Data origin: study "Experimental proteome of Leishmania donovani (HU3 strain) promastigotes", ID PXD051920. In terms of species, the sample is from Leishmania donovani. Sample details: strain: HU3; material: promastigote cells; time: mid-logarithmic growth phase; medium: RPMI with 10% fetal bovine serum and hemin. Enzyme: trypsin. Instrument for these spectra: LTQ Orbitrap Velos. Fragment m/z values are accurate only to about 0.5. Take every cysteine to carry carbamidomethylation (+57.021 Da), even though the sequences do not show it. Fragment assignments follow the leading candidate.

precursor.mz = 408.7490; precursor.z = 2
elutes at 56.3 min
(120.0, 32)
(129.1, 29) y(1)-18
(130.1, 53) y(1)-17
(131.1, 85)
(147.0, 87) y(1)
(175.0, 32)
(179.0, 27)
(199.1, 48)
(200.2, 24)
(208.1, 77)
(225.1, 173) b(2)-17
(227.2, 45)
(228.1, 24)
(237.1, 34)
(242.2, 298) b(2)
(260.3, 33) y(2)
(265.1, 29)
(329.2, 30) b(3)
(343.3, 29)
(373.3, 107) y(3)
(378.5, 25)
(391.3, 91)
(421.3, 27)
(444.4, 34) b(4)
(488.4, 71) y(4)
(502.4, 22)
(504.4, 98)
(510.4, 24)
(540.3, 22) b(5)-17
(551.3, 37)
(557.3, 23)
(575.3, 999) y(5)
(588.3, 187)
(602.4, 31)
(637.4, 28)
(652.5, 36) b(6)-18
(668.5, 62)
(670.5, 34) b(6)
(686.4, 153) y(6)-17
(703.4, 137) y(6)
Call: LQSDILK (99%)
Modifications: none | Precursor mass error: +10.0 ppm | Bonds covered: 6 of 6 | Observed mass: 815.483 Da | Order not fixed by the main ion series: none